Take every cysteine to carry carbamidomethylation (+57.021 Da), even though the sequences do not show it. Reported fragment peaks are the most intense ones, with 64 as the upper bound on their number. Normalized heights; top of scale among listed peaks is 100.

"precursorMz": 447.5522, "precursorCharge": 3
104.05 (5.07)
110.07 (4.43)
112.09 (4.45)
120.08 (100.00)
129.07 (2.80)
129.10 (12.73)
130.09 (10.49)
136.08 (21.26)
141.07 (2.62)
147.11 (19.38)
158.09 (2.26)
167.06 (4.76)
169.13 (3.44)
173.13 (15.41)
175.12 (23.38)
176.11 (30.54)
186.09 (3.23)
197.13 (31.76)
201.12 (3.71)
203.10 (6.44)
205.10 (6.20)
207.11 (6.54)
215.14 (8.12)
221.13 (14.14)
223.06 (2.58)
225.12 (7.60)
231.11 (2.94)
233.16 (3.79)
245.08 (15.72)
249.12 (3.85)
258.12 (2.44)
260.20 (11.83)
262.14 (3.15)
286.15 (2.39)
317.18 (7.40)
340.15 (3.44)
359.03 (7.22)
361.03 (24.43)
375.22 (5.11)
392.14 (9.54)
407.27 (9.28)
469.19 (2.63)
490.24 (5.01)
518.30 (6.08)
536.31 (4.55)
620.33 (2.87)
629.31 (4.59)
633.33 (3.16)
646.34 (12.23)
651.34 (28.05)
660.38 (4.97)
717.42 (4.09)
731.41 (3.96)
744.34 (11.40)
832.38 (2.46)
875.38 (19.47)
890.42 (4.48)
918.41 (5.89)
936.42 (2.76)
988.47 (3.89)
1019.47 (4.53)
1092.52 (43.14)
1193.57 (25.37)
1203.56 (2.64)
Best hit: FTSLMDRWER
Match probability: 0.99
PTMs: none
Intensity explained: 46%
Bond coverage: 5 of 9
Protein match: Spectrin alpha chain (A0A5K4F8H0)
Organism: Schistosoma mansoni
Residues the ladder does not order: S3-D6, W8-E9
Explained peaks:
- imm(F), 120.08
- y8, 1092.52
- y9, 1193.57
- y1, 175.12
- y6-NH3, 875.38
- int. SL-CO, 173.13
- a2, 221.13
- y4, 646.34
- y5-NH3, 744.34
- imm(M), 104.05
- y3, 490.24
- y4-NH3, 629.31
- b8-H2O, 1019.47
- imm(R-NH3), 112.09
- y7-NH3, 988.47
- b2, 249.12
- int. SL, 201.12
- b2-H2O, 231.11
- y2-H2O, 286.15
- y1-NH3, 158.09

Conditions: The biological source of the sample is Schistosoma mansoni. The digestion used trypsin.